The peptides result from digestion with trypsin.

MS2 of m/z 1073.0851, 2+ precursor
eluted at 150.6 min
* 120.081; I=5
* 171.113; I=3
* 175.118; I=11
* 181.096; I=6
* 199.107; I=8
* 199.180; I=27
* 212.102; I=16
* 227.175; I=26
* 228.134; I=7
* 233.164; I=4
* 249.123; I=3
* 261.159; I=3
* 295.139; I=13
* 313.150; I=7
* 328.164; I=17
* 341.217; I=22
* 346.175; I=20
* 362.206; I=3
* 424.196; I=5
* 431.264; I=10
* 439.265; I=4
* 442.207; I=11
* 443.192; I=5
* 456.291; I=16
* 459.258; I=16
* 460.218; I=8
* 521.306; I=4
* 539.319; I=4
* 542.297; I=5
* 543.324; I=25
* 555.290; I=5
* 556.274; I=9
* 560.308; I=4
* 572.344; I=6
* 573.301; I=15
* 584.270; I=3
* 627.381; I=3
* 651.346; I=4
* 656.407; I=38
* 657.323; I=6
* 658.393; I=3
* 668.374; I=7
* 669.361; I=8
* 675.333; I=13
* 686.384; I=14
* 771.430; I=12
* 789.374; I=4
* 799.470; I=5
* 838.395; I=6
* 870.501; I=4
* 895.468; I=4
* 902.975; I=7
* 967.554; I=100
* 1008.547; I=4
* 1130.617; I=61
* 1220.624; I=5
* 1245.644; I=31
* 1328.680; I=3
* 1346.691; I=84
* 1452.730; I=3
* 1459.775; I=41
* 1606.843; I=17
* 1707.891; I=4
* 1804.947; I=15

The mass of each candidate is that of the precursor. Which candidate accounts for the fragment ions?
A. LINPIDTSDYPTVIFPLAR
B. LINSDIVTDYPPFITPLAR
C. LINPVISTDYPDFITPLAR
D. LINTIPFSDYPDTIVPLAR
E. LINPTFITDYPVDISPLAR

E

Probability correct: 0.99
Interpreted peaks:
967.55,y9
1346.69,y12
1130.62,y10
1459.78,y13
656.41,y6
1245.64,y11
199.18,a2
227.18,b2
543.32,y5
341.22,b3
346.18,int. PTF
1606.84,y14
328.16,int. PTF-H2O
459.26,int. PTFI
456.29,y4
212.10,int. NP
1804.95,y16
686.38,b6
295.14,int. NPT-H2O
675.33,int. PTFITD
771.43,y7
175.12,y1
199.11,int. PT
669.36,b6-NH3
460.22,int. NPTF
313.15,int. NPT
902.98,y16²⁺
668.37,b6-H2O
228.13,int. IN
181.10,int. PT-H2O
120.08,F immonium
799.47,b7
1707.89,y15
870.50,y8
560.31,int. PTFIT
521.31,b5-H2O
539.32,b5
233.16,int. FI-CO
439.27,y4-NH3
249.12,int. TF
362.21,int. TFI
261.16,int. FI
171.11,int. PT-CO
658.39,a6
1328.68,y12-H2O